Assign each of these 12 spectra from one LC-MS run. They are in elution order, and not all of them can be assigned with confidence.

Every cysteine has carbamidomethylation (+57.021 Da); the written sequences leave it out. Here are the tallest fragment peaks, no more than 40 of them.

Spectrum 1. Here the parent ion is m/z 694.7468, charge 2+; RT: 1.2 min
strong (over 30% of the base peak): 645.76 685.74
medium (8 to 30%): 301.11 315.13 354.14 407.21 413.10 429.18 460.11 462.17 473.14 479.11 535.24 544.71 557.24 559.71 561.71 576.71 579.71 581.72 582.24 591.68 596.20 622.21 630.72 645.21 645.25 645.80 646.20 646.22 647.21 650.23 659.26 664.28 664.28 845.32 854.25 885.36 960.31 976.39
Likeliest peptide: AGGEGGS(ph)EEEGSDK (prob. 80%) or AGGEGGSEEEGS(ph)DK (prob. 5%)
From protein: Neurofilament medium polypeptide (NEFM, P07197) | Protein positions: 777-790
Explained peaks (first sequence):
| m/z | ion |
|---|---|
| 645.76 | precursor-98^2+ |
| 685.74 | precursor-18^2+ |
| 315.13 | b4 |
| 630.72 | y12^2+ |
| 581.72 | y12-98^2+ |
| 854.25 | b9 |
| 960.31 | y8 |
| 976.39 | y10-98 |
| 664.28 | y6 |
| 354.14 | b5-18 |
| 429.18 | b6 |
| 650.23 | y13-18^2+ |
| 622.21 | y12-17^2+ |
| 535.24 | y5 |

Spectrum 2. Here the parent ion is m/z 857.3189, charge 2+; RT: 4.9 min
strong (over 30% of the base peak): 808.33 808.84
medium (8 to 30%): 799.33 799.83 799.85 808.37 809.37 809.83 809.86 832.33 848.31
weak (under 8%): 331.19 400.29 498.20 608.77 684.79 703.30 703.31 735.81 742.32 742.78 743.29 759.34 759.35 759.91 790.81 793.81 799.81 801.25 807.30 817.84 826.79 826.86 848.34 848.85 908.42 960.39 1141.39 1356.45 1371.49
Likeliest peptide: NDKSEEEQS(ph)S(ph)SSVK (prob. 20%) or NDKSEEEQS(ph)SS(ph)SVK (prob. 15%) or NDKSEEEQS(ph)SSS(ph)VK (prob. 15%) or NDKSEEEQSS(ph)SS(ph)VK (prob. 15%)
Explained peaks (first sequence):
| m/z | ion |
|---|---|
| 808.33 | precursor-98^2+ |
| 848.31 | precursor-18^2+ |
| 832.33 | b7 |
| 703.30 | b6 |
| 742.78 | y12^2+ |
| 1356.45 | y11 |
| 960.39 | b8 |

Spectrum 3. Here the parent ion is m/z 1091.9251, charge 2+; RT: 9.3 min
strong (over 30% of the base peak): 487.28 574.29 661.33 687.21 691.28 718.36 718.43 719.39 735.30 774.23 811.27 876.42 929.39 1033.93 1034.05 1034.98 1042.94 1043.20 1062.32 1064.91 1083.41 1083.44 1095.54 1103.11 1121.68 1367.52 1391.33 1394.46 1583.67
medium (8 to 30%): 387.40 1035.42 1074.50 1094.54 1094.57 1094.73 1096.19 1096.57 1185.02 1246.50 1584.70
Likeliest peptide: S(ph)SGNSSSSGSGSGSTSAGSSSPGAR (prob. 25%) or SSGNSSSSGSGSGST(ph)SAGSSSPGAR (prob. 10%) or SSGNSSSSGSGSGS(ph)TSAGSSSPGAR (prob. 10%) or SSGNSSSSGSGSGSTS(ph)AGSSSPGAR (prob. 10%)
Explained peaks (first sequence):
| m/z | ion |
|---|---|
| 1042.94 | precursor-98^2+ |
| 574.29 | y6 |
| 1083.41 | precursor-17^2+ |
| 661.33 | y7 |
| 1062.32 | b12 |
| 774.23 | b8 |
| 1367.52 | b17-98 |
| 876.42 | y10 |
| 718.36 | y8 |
| 1394.46 | b16 |
| 1583.67 | y19 |
| 687.21 | b7 |

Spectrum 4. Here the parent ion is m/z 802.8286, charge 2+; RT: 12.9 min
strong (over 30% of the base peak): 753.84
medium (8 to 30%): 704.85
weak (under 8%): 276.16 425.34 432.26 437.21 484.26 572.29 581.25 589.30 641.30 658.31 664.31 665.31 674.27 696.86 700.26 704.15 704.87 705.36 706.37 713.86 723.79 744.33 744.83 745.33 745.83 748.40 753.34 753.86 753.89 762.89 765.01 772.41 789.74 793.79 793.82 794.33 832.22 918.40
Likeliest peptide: ASVS(ph)GPNS(ph)PSETRR (prob. 15%) or ASVSGPNS(ph)PS(ph)ETRR (prob. 15%) or ASVS(ph)GPNSPS(ph)ETRR (prob. 10%)
Explained peaks (first sequence):
| m/z | ion |
|---|---|
| 753.84 | precursor-98^2+ |
| 793.82 | precursor-18^2+ |
| 432.26 | y3 |
| 723.79 | y12^2+ |

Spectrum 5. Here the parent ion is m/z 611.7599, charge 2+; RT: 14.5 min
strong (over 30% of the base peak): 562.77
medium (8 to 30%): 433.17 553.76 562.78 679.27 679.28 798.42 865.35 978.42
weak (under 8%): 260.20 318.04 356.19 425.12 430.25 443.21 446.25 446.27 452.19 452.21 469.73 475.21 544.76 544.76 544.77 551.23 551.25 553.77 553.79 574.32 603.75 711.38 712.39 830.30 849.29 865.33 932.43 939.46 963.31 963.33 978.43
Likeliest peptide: S(ph)KVGS(ph)TENIK (prob. 70%) or S(ph)KVGST(ph)ENIK (prob. 15%)
From protein: Microtubule-associated protein 4 (MAP4, P27816) | Protein positions: 937-946
Explained peaks (first sequence):
| m/z | ion |
|---|---|
| 562.77 | precursor-98^2+ |
| 865.35 | b8-98 |
| 433.17 | b8-98^2+ |
| 963.33 | b8 |
| 452.19 | b4 |
| 978.43 | b9-98 |
| 849.29 | b7 |
| 260.20 | y2 |

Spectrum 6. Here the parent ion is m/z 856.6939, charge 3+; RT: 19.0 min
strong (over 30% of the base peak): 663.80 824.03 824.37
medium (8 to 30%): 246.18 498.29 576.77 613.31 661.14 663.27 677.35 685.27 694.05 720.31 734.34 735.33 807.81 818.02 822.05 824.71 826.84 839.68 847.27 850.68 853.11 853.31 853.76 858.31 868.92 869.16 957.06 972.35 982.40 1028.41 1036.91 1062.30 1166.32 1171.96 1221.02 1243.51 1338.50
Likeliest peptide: KPDGVKES(ph)TESSNTT(ph)IEDEDVK (prob. 20%) or KPDGVKESTES(ph)SNTT(ph)IEDEDVK (prob. 20%) or KPDGVKESTESS(ph)NTT(ph)IEDEDVK (prob. 15%) or KPDGVKEST(ph)ESSNTT(ph)IEDEDVK (prob. 10%)
Explained peaks (first sequence):
| m/z | ion |
|---|---|
| 824.37 | precursor-98^3+ 13C |
| 824.03 | precursor-98^3+ |
| 850.68 | precursor-18^3+ |
| 663.27 | b12^2+ |
| 1171.96 | y20^2+ |
| 972.35 | y16^2+ |
| 1243.51 | y10 |
| 1028.41 | y8 |
| 246.18 | y2 |
| 720.31 | b13^2+ |
| 982.40 | b17^2+ |

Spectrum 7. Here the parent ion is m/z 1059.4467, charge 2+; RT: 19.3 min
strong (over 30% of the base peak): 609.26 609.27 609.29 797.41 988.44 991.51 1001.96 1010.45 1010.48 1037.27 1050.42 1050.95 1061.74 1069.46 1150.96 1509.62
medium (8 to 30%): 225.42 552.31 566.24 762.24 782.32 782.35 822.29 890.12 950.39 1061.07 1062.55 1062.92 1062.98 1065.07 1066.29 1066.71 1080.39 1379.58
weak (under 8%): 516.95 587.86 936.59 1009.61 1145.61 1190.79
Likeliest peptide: RKNS(ph)TDLDSAPEDPTS(ph)PK (prob. 65%) or RKNS(ph)TDLDSAPEDPT(ph)SPK (prob. 15%) or RKNST(ph)DLDSAPEDPTS(ph)PK (prob. 10%)
From protein: Protein capicua homolog (CIC, Q96RK0) | Protein positions: 2303-2320
Explained peaks (first sequence):
| m/z | ion |
|---|---|
| 1010.45 | precursor-98^2+ |
| 1010.48 | y10-98 |
| 609.26 | y5 |
| 1050.42 | precursor-18^2+ |
| 1509.62 | b13 |
| 566.24 | b4 |
| 782.32 | b6 |
| 950.39 | y8 |

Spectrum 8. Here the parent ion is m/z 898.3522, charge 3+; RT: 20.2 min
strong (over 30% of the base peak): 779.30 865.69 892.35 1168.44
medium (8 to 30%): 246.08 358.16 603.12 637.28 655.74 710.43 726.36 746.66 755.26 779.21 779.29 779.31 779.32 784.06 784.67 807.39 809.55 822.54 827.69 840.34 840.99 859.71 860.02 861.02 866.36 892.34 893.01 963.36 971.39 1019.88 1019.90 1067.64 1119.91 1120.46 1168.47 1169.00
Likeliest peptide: EDLPAENGETKTEES(ph)PAS(ph)DEAGEK (prob. 50%)
Explained peaks:
| m/z | ion |
|---|---|
| 1168.44 | y21^2+ |
| 779.30 | y21^3+ |
| 865.69 | precursor-98^3+ |
| 755.26 | y13^2+ |
| 358.16 | b3 |
| 637.28 | b6-18 |
| 1119.91 | y20^2+ |
| 1019.88 | y18^2+ |
| 655.74 | y12-98^2+ |

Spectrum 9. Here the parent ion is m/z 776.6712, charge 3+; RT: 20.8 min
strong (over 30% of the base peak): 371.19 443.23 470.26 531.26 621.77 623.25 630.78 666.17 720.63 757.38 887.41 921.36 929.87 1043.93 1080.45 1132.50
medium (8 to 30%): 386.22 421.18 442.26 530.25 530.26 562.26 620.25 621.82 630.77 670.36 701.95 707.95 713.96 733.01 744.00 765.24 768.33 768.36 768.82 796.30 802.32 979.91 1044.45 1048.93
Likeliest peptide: GLAEVQQDGEAEEGATS(ph)DGEKK (prob. 45%) or GLAEVQQDGEAEEGAT(ph)SDGEKK (prob. 15%)
Explained peaks (first sequence):
| m/z | ion |
|---|---|
| 1132.50 | y11-98 |
| 470.26 | b5 |
| 929.87 | y17^2+ |
| 1043.93 | y19^2+ |
| 371.19 | b4 |
| 921.36 | y17-17^2+ |
| 744.00 | precursor-98^3+ |

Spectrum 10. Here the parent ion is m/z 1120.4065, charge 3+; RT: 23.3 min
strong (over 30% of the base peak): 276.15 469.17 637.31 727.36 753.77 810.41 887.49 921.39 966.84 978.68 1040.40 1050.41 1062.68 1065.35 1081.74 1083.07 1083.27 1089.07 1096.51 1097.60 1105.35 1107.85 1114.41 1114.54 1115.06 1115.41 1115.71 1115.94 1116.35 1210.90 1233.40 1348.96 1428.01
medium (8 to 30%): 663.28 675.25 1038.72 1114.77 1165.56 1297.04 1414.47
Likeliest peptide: EPEMPGPREES(ph)EEEEDEDDEEEEEEEK (prob. 60%)
Explained peaks:
| m/z | ion |
|---|---|
| 1114.41 | precursor-18^3+ |
| 1050.41 | y8 |
| 966.84 | b16-18^2+ |
| 1233.40 | y19^2+ |
| 1210.90 | b20-18^2+ |
| 753.77 | y12-18^2+ |
| 276.15 | y2 |
| 1348.96 | b22^2+ |
| 1428.01 | y23-18^2+ |
| 663.28 | y5 |

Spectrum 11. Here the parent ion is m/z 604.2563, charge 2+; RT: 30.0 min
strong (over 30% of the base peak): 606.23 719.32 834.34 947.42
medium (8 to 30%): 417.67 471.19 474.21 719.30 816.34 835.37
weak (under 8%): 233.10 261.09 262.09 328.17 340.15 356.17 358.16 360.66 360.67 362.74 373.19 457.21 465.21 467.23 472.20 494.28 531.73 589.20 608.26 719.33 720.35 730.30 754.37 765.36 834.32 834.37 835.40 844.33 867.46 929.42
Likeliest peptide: EMIDIY(ph)STR (prob. 99%)
From protein: 26S proteasome non-ATPase regulatory subunit 3 (PSMD3, O43242) | Protein positions: 462-470
Explained peaks:
| m/z | ion |
|---|---|
| 834.34 | y6 |
| 947.42 | y7 |
| 606.23 | y4 |
| 719.32 | y5 |
| 474.21 | y7^2+ |
| 417.67 | y6^2+ |
| 471.19 | b4-18 |
| 589.20 | y4-17 |
| 233.10 | a2 |
| 261.09 | b2 |
| 356.17 | b3-18 |
| 465.21 | y7-18^2+ |
| 929.42 | y7-18 |

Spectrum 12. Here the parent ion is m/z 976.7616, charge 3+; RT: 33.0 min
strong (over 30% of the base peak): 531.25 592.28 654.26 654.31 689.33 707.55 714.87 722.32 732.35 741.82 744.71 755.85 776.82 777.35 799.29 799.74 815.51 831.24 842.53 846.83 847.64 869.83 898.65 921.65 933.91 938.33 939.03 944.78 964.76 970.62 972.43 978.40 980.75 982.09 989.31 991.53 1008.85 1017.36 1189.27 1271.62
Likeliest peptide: S(ph)EPVKEESSELEQPFAQDTSSVGPDR (prob. 25%) or SEPVKEESSELEQPFAQDTS(ph)SVGPDR (prob. 10%) or SEPVKEESSELEQPFAQDTSS(ph)VGPDR (prob. 5%) or SEPVKEESSELEQPFAQDT(ph)SSVGPDR (prob. 5%)
Explained peaks (first sequence):
| m/z | ion |
|---|---|
| 776.82 | b13^2+ |
| 531.25 | y10^2+ |

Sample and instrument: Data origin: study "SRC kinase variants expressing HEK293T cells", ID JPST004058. The sample was taken from Homo sapiens. Recorded for this sample: strain: HEK293T; material: cell lysate; extract: TiO2 phosphopeptide enrichment. The protein sample was treated with trypsin for digestion.